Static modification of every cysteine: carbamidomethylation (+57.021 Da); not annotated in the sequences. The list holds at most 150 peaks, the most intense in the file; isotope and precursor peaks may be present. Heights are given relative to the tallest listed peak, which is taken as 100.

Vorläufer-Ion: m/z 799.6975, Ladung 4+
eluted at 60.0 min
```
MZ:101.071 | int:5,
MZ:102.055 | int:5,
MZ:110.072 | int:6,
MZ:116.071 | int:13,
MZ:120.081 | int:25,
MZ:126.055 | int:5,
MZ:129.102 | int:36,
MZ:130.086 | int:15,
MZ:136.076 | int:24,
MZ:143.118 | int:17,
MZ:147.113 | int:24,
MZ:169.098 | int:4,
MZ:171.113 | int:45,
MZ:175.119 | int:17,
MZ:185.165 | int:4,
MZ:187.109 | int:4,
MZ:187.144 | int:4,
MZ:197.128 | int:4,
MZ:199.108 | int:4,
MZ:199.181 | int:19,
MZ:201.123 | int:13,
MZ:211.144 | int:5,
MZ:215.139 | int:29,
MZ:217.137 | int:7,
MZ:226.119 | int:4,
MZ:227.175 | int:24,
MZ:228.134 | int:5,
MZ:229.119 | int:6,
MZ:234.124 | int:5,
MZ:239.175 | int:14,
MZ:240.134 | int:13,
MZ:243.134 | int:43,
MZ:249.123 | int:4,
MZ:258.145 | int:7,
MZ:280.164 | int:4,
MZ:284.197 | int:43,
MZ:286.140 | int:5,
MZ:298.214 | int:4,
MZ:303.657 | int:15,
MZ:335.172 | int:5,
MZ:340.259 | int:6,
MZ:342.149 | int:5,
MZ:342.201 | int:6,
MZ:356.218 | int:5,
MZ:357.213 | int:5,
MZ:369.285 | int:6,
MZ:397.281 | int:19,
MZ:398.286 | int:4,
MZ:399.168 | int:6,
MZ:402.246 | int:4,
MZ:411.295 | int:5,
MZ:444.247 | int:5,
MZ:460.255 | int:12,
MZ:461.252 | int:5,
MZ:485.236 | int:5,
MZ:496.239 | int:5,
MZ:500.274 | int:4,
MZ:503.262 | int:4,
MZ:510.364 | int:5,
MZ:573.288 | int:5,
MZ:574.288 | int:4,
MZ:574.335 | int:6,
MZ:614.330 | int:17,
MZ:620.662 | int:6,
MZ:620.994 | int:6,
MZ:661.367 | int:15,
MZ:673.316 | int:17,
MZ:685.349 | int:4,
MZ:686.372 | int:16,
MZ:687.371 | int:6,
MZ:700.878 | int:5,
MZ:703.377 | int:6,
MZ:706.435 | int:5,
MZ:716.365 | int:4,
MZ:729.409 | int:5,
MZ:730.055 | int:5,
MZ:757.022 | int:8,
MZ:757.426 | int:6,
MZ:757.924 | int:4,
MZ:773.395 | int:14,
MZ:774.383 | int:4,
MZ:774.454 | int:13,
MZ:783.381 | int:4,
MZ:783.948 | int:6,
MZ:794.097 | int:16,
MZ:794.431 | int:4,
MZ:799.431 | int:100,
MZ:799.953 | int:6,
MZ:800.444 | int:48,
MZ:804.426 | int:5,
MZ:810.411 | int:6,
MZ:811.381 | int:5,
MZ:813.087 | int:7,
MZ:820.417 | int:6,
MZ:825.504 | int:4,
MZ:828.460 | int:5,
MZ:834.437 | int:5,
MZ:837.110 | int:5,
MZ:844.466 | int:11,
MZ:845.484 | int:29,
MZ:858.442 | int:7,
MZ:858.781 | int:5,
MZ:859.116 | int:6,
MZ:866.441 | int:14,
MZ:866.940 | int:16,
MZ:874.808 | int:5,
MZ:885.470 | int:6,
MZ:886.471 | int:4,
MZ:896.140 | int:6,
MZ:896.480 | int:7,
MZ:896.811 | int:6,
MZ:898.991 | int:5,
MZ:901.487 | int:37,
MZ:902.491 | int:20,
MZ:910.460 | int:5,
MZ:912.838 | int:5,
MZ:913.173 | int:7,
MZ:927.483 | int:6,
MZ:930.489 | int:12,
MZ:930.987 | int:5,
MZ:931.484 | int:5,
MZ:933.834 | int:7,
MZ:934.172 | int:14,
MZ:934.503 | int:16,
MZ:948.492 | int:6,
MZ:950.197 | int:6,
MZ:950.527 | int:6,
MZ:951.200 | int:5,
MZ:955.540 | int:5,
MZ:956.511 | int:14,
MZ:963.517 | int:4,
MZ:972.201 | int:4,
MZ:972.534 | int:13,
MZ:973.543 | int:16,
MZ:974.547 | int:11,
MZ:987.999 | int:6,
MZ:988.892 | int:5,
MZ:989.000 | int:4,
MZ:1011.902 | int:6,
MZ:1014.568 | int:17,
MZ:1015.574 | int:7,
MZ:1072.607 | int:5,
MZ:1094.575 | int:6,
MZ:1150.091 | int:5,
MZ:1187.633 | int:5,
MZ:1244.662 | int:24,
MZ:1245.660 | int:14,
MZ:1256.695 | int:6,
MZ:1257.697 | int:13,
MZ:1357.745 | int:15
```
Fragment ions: 102.055 is imm(E), 120.081 is imm(F), 129.102 is y1-H2O, 130.086 is y1-NH3, 143.118 is a2, 147.113 is y1, 171.113 is b2, 258.145 is y2-H2O, 284.197 is b3, 298.214 is internal-ALL, 340.259 is internal-LLL, 342.201 is internal-EVL, 356.218 is internal-LLE, 357.213 is internal-KEV, 369.285 is a4, 397.281 is b4, 398.286 is b4 M+1, 411.295 is internal-ALLL, 500.274 is internal-LEKE, 510.364 is b5, 620.662 is y16+++, 620.994 is y16+++ M+1, 729.409 is y6-H2O, 834.437 is y15-CH4SO++, 844.466 is y7, 858.442 is y22+++, 858.781 is y22+++ M+1, 859.116 is y22+++ M+2, 866.441 is y15++, 866.940 is y15++ M+1, 896.140 is y23+++, 896.480 is y23+++ M+1, 896.811 is y23+++ M+2, 901.487 is y8, 902.491 is y8 M+1, 930.489 is y16++, 930.987 is y16++ M+1, 931.484 is y16++ M+2, 933.834 is y24+++, 934.172 is y24+++ M+1, 934.503 is y24+++ M+2, 987.999 is y17++, 1014.568 is y9, 1015.574 is y9 M+1, 1150.091 is y20-NH3++, 1256.695 is y11
Ranking:
* VALLLLEKEVLDKNDM[Oxidation]VELLGPRPFAEK (confident, 99%)
Monoisotopic mass: 3194.7625 Da
Precursor error: -0.5 ppm
Cleavages seen: 13 of 27
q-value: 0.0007
From protein: Mitochondrial inner membrane m-AAA protease component AFG3L2 (AFG3L2, Q9Y4W6)
Residues: 726-753
Protein's organism: Homo sapiens
Precursor neutral mass: 3194.761 Da

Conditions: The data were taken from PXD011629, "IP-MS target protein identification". The enzyme used for digestion was trypsin. MS2 fragmentation method: HCD.